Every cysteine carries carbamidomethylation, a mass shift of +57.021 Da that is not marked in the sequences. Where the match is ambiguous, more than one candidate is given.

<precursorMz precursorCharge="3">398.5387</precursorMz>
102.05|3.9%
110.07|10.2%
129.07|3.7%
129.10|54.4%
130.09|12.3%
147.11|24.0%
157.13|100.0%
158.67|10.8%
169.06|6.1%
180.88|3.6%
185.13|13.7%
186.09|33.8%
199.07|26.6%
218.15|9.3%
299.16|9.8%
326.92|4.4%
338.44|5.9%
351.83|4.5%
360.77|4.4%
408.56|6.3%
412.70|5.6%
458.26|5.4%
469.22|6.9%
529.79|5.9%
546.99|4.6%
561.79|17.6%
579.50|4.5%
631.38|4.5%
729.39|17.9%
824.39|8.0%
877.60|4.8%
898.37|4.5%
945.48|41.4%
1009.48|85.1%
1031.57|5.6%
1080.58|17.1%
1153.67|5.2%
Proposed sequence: ALGQMKEM(ox)AAK
Match probability: 0.55
Next best: ALGQM(ox)KEMAAK (prob. 0.40)
Taxon: Escherichia coli
Precursor neutral mass: 1192.594 Da
Fragment ions (best match):
129.10 y(1)-18
130.09 y(1)-17
147.11 y(1)
157.13 a(2)
185.13 b(2)
186.09 int. GQ
218.15 y(2)
412.70 y(7)^2
529.79 y(10)-64^2
561.79 y(10)^2
824.39 y(7)
945.48 y(9)-64
1009.48 y(9)

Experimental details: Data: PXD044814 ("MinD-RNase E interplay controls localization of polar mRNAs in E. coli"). The specimen is from Escherichia coli. Conditions of this sample: strain: chi1488 (minicell-producing); material: minicells (cell poles); extract: anti-GFP pull-down of MS2-GFP-bound RNA, on-bead tryptic digest. Enzymatic digestion was performed using trypsin. Spectra from Q Exactive Plus. Where isotope peaks gave a fragment's charge, it was converted to its singly charged m/z.